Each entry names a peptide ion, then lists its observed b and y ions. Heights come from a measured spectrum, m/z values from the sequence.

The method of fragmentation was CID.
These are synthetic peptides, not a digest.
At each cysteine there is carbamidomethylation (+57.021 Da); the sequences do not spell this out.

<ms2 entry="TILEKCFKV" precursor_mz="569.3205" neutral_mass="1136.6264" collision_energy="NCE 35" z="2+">
<peak_mz>215.14 246.18 277.14 293.18 328.22 341.19 373.20 393.25 446.73 457.27 462.25 510.78 518.80 553.28 585.36 681.38 745.39 810.42 892.46 923.50 1020.55</peak_mz>
<intensity>32.8 6.2 0.8 2.5 7.9 2.6 0.2 3.9 0.6 6.9 100.0 28.0 15.8 14.9 0.9 24.2 10.7 25.7 18.2 71.8 3.1</intensity>
<annotation>"b2+" "y2+" "y4++" "b5++" "b3+" "y5++" "b6++" "y3+" "b7++" "b4+" "y7++" "b8++" "y8++" "y4+" "b5+" "y5+" "b6+" "y6+" "b7+" "y7+" "b8+"</annotation>
</ms2>

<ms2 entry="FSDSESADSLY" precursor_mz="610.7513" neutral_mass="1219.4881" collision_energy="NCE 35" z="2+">
<peak_mz>182.08 235.11 295.17 350.13 382.20 437.17 497.22 566.21 568.26 653.24 655.29 724.28 784.34 839.31 871.37 926.34 986.39 1039.42</peak_mz>
<intensity>28.7 3.4 14.8 9.3 18.0 5.3 100.0 47.2 18.1 13.3 44.7 39.5 5.4 26.7 1.9 21.8 1.6 94.7</intensity>
<annotation>"y1+" "b2+" "y2+" "b3+" "y3+" "b4+" "y4+" "b5+" "y5+" "b6+" "y6+" "b7+" "y7+" "b8+" "y8+" "b9+" "y9+" "b10+"</annotation>
</ms2>

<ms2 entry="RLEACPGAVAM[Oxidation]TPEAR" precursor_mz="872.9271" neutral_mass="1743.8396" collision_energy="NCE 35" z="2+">
<peak_mz>246.16 270.19 375.20 399.24 428.21 445.72 470.27 472.25 481.24 513.26 558.28 573.30 630.30 637.30 638.29 673.81 685.83 720.33 727.36 738.33 750.35 784.38 785.87 791.37 855.41 890.44 954.48 961.48 1018.50 1025.52 1115.55 1172.56 1273.60 1275.58 1346.62 1475.66 1499.70 1570.74 1588.75</peak_mz>
<intensity>10.7 3.5 1.1 21.4 3.3 2.5 9.7 19.8 2.9 8.1 1.3 13.3 20.2 2.3 3.1 1.0 5.2 3.2 8.1 2.2 2.7 15.9 1.9 6.1 100.0 3.6 24.9 1.7 2.9 15.1 14.1 5.2 14.2 3.1 20.4 1.6 39.4 9.7 10.0</intensity>
<annotation>"y2+" "b2+" "y3+" "b3+" "b8++" "y8++" "b4+" "y4+" "y9++" "b10++" "y11++" "y5+" "b5+" "b12++" "y12++" "y13++" "b13++" "y6+" "b6+" "y14++" "b14++" "b7+" "b15++" "y7+" "b8+" "y8+" "b9+" "y9+" "y10+" "b10+" "y11+" "b11+" "b12+" "y12+" "y13+" "y14+" "b14+" "b15+" "y15+"</annotation>
</ms2>

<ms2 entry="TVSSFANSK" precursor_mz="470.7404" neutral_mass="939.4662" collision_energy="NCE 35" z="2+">
<peak_mz>147.11 201.12 210.12 234.14 288.16 327.17 348.19 370.68 375.19 419.22 420.22 522.26 566.29 593.29 653.33 707.34 740.36 794.37 839.43</peak_mz>
<intensity>0.8 29.8 0.1 0.6 2.4 0.1 1.6 5.9 1.5 3.9 1.5 1.0 4.1 0.8 5.1 0.3 100.0 1.6 0.4</intensity>
<annotation>"y1+" "b2+" "y4++" "y2+" "b3+" "y6++" "y3+" "y7++" "b4+" "y4+" "y8++" "b5+" "y5+" "b6+" "y6+" "b7+" "y7+" "b8+" "y8+"</annotation>
</ms2>

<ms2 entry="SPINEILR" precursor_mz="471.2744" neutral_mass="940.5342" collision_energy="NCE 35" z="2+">
<peak_mz>175.12 185.09 288.20 298.18 322.69 379.23 401.29 412.22 427.76 530.33 541.26 644.37 654.35 757.46 767.43 854.51</peak_mz>
<intensity>9.6 11.1 15.7 14.2 0.8 12.3 22.0 7.3 78.5 30.5 8.2 100.0 4.8 41.5 5.3 1.1</intensity>
<annotation>"y1+" "b2+" "y2+" "b3+" "y5++" "y6++" "y3+" "b4+" "y7++" "y4+" "b5+" "y5+" "b6+" "y6+" "b7+" "y7+"</annotation>
</ms2>

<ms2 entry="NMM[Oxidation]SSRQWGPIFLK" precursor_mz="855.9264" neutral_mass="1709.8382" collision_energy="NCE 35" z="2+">
<peak_mz>246.09 260.20 393.13 407.27 426.18 480.16 519.22 520.35 547.73 567.19 596.26 616.35 617.40 652.80 674.42 723.29 726.33 733.38 782.87 860.50 988.56 1037.43 1094.45 1144.66 1191.50 1231.69 1304.59 1318.73 1451.66 1465.76 1564.74</peak_mz>
<intensity>1.6 11.3 6.9 54.3 16.2 4.8 3.8 4.4 9.7 8.0 45.8 5.6 42.1 30.0 100.0 36.9 63.4 48.1 35.4 5.1 9.9 75.5 56.8 7.2 12.8 7.9 54.5 9.9 32.0 6.2 26.6</intensity>
<annotation>"b2+" "y2+" "b3+" "y3+" "b7++" "b4+" "b8++" "y4+" "b9++" "b5+" "b10++" "y10++" "y5+" "b11++" "y6+" "b6+" "b12++" "y12++" "b13++" "y7+" "y8+" "b8+" "b9+" "y9+" "b10+" "y10+" "b11+" "y11+" "b12+" "y12+" "b13+"</annotation>
</ms2>

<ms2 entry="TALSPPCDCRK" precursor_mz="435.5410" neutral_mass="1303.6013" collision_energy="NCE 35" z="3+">
<peak_mz>147.11 173.09 232.13 286.18 289.64 303.21 369.65 373.21 418.18 463.24 466.71 470.26 510.22 566.77 567.31 578.27 579.76 602.28 727.34 738.30 835.35 842.37 932.41</peak_mz>
<intensity>0.3 10.2 0.5 3.2 0.1 0.2 0.1 1.7 1.5 0.5 10.5 0.2 18.8 100.0 100.0 0.2 0.4 4.0 0.1 0.1 0.1 0.1 0.1</intensity>
<annotation>"y1+" "b2+" "y3++" "b3+" "y4++" "y2+" "y5++" "b4+" "y6++" "y3+" "y7++" "b5+" "y8++" "y9++" "b6+" "y4+" "b10++" "y10++" "b7+" "y5+" "y6+" "b8+" "y7+"</annotation>
</ms2>

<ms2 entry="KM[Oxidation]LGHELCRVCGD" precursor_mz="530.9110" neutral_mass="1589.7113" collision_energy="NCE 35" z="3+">
<peak_mz>191.07 195.11 276.14 292.15 351.10 356.68 383.65 389.22 413.22 440.19 446.24 450.17 493.23 571.28 573.24 583.30 601.76 606.27 620.82 658.30 700.83 712.34 729.34 731.82 766.30 825.43 879.38 985.46 1008.42 1141.56 1145.48 1202.50 1315.59</peak_mz>
<intensity>5.7 5.2 1.9 12.9 15.5 24.6 3.4 1.2 22.0 6.9 8.2 13.0 8.7 32.9 5.6 17.5 10.1 16.5 21.6 27.5 34.7 4.9 16.0 100.0 45.9 0.5 30.1 0.1 9.6 0.1 0.3 0.5 0.1</intensity>
<annotation>"y2+" "b3++" "b2+" "b5++" "y3+" "b6++" "y6++" "b3+" "b7++" "y7++" "b4+" "y4+" "b8++" "b9++" "y9++" "b5+" "y10++" "y5+" "b10++" "y11++" "b11++" "b6+" "b12++" "y12++" "y6+" "b7+" "y7+" "b8+" "y8+" "b9+" "y9+" "y10+" "y11+"</annotation>
</ms2>

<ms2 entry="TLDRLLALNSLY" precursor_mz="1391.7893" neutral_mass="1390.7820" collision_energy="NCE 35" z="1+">
<peak_mz>486.27 599.35 609.32 680.36 712.44 783.47 793.45 896.56 906.53 1010.60 1062.63 1097.63 1177.66 1210.72 1290.74</peak_mz>
<intensity>3.7 1.3 0.5 0.4 3.7 3.3 0.5 2.4 0.3 4.6 100.0 8.9 3.9 21.6 3.4</intensity>
<annotation>"b4+" "b5+" "y5+" "y6+" "b6+" "b7+" "y7+" "b8+" "y8+" "b9+" "y9+" "b10+" "y10+" "b11+" "y11+"</annotation>
</ms2>

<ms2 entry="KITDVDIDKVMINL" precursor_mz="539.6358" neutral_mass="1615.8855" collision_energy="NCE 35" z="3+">
<peak_mz>172.12 242.19 246.14 279.17 336.68 343.23 359.22 359.23 393.22 416.73 450.74 458.26 473.28 490.27 514.78 530.79 557.33 564.32 580.32 589.34 629.84 637.84 672.36 686.38 688.36 717.43 743.40 785.44 832.46 900.47 945.54 1028.56 1060.57</peak_mz>
<intensity>0.1 0.8 7.5 0.8 1.3 1.4 5.5 5.5 5.3 0.4 2.2 2.2 9.0 5.4 4.5 16.5 2.6 5.6 0.4 1.1 38.3 0.8 11.5 49.2 1.8 1.1 100.0 2.6 4.7 0.8 0.6 0.8 0.1</intensity>
<annotation>"b3++" "b2+" "y2+" "b5++" "b6++" "b3+" "y6++" "y3+" "b7++" "y7++" "b8++" "b4+" "y8++" "y4+" "b9++" "y9++" "b5+" "b10++" "y10++" "y5+" "b11++" "y11++" "b6+" "b12++" "y12++" "y6+" "b13++" "b7+" "y7+" "b8+" "y8+" "b9+" "y9+"</annotation>
</ms2>

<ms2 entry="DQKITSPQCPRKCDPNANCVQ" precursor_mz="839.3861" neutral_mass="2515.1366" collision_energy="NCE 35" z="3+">
<peak_mz>243.14 244.09 246.14 337.18 372.19 406.18 485.27 520.22 578.28 586.32 591.26 603.26 656.33 673.35 681.31 705.30 720.37 729.83 770.40 800.39 802.35 809.85 857.90 873.88 898.46 906.43 917.38 922.40 963.45 965.92 998.97 1016.44 1055.99 1058.49 1072.99 1077.41 1136.01 1137.03 1155.55 1185.54 1201.06 1205.50 1311.65 1361.60 1439.74 1458.66 1599.77 1618.69 1714.80</peak_mz>
<intensity>0.1 1.9 0.5 3.8 3.7 1.4 15.7 1.8 0.9 3.7 1.1 0.5 4.9 4.9 0.7 1.8 3.0 5.1 2.7 6.9 46.3 5.7 59.4 0.9 2.0 1.6 1.1 22.9 5.1 21.9 9.0 100.0 8.4 1.6 69.7 1.2 6.4 20.9 0.6 28.9 0.1 0.6 0.1 0.3 0.2 0.6 0.1 0.2 0.6</intensity>
<annotation>"b4++" "b2+" "y2+" "b6++" "b3+" "y3+" "b4+" "y4+" "b10++" "b5+" "y5+" "y10++" "b11++" "b6+" "y11++" "y6+" "b12++" "y12++" "b7+" "b13++" "y7+" "y13++" "b14++" "y14++" "b8+" "b15++" "y8+" "y15++" "b16++" "y16++" "b17++" "y17++" "b18++" "b9+" "y18++" "y9+" "b19++" "y19++" "b10+" "b20++" "y20++" "y10+" "b11+" "y11+" "b12+" "y12+" "b13+" "y13+" "b14+"</annotation>
</ms2>